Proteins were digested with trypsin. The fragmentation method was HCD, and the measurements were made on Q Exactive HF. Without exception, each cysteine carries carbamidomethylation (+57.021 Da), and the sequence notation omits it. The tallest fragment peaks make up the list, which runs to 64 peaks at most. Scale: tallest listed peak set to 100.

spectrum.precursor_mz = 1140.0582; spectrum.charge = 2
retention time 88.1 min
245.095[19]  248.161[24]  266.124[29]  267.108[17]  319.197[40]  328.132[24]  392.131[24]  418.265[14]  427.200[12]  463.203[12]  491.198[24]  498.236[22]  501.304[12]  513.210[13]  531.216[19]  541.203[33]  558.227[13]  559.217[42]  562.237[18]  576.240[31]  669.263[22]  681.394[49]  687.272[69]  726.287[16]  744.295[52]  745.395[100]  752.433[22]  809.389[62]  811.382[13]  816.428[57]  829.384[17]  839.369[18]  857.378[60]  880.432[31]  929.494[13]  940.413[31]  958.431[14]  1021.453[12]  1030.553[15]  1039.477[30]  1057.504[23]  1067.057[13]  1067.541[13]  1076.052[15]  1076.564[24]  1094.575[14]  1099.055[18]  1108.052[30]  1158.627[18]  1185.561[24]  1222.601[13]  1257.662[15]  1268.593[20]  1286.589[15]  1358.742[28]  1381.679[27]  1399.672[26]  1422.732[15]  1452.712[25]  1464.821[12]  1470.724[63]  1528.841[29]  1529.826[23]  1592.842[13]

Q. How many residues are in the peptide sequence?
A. It contains 20 residues.

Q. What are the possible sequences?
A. EYEHQGITVQTIAPM[Oxidation]M[Oxidation]VATK (confidence 99%)

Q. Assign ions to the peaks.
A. 245.095 (internal-PM[Oxidation]), 248.161 (y2), 266.124 (internal-HQ), 267.108 (internal-EH), 319.197 (y3), 392.131 (internal-PM[Oxidation]M[Oxidation]), 418.265 (y4), 491.198 (internal-PM[Oxidation]M[Oxidation]V), 501.304 (y5-CH4SO), 531.216 (a4), 541.203 (b4-H2O), 558.227 (internal-YEHQ), 559.217 (b4), 562.237 (internal-PM[Oxidation]M[Oxidation]VA), 669.263 (b5-H2O), 687.272 (b5), 726.287 (b6-H2O), 744.295 (b6), 745.395 (y7-CH4SO), 809.389 (y7), 816.428 (y8-CH4SO), 829.384 (a7), 839.369 (b7-H2O), 857.378 (b7), 880.432 (y8), 929.494 (y17++), 940.413 (b8-H2O), 958.431 (b8), 1039.477 (b9-H2O), 1057.504 (b9), 1076.564 (y10-H2O), 1094.575 (y10), 1108.052 (precursor-CH4SO++), 1158.627 (y11-CH4SO), 1185.561 (b10), 1222.601 (y11), 1268.593 (b11-H2O), 1286.589 (b11), 1358.742 (y13-CH4SO), 1381.679 (b12-H2O), 1399.672 (b12), 1422.732 (y13), 1452.712 (b13-H2O), 1470.724 (b13), 1528.841 (y15-CH4SO), 1592.842 (y15)

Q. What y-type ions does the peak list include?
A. y2, y3, y4, y7, y8, y10, y11, y13, y15 and y17.

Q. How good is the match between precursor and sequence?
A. Expected m/z 1140.0560; deviation +2.0 ppm.

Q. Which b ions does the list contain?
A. b4, b5, b6, b7, b8, b9, b10, b11, b12 and b13.

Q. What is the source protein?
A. Very-long-chain 3-oxooacyl-coA reductase let-767 (let-767, Q09517, Caenorhabditis elegans), residues 219 to 238.